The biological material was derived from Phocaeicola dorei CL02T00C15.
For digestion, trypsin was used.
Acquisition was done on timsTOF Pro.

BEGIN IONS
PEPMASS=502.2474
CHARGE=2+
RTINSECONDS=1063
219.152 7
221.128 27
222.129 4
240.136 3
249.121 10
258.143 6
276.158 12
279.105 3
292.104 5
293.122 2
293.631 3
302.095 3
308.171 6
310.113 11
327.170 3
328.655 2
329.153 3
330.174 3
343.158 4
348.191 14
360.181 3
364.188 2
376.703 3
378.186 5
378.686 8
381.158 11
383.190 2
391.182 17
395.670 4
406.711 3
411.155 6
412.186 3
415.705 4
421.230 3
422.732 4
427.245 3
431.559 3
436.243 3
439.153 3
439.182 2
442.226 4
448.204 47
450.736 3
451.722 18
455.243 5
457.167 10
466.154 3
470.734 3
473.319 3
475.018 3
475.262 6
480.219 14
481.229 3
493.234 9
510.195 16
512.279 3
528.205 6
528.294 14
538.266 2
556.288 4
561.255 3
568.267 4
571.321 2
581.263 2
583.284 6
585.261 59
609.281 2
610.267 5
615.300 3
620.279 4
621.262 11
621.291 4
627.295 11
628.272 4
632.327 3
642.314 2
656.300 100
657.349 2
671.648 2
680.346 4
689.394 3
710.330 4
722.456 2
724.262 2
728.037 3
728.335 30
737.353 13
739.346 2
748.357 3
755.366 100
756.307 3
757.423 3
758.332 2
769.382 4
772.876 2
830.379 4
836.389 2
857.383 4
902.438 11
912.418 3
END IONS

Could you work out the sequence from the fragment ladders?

The 2+ precursor at m/z 502.2474 corresponds to a neutral mass of 1002.480 Da.

In the y series, reading runs from the C-terminus and begins at water plus a proton (19.018):
y2 276.158: +257.140 = a gap consistent with E + K, or R + T
y3 391.182: +115.024 = D
y4 448.204: +57.022 = G
y5 585.261: +137.057 = H
y6 656.300: +71.039 = A
y7 755.366: +99.066 = V
y8 902.438: +147.072 = F
Step from the final y ion to the whole peptide (MH+): 101.05 = T

b ladder, read from the N-terminal end, beginning with a proton (1.007):
b2 249.121: +248.114 = a gap consistent with F + T
b3 348.191: +99.070 = V
b5 556.288: +208.097 = a gap consistent with A + H
b7 728.335: +172.047 = a gap consistent with D + G
b8 857.383: +129.048 = E
From: last b ion; to: whole peptide (MH+ - H2O); difference: 128.09 = K

Record: peptide TFVAHGDEK, matched; mass 1002.477 Da, calculated.

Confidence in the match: 99%
Assigned peaks: 221.128 a2, 222.129 a2 isotope, 249.121 b2, 258.143 y2-H2O, 276.158 y2, 308.171 int(VAH), 310.113 int(HGD), 328.655 y6^2, 348.191 b3, 378.186 y7^2, 391.182 y3, 448.204 y4, 451.722 y8^2, 455.243 int(FVAH), 493.234 prec-H2O^2, 528.294 a5, 556.288 b5, 585.261 y5, 656.300 y6, 710.330 b7-H2O, 728.335 b7, 737.353 y7-H2O, 755.366 y7, 857.383 b8, 902.438 y8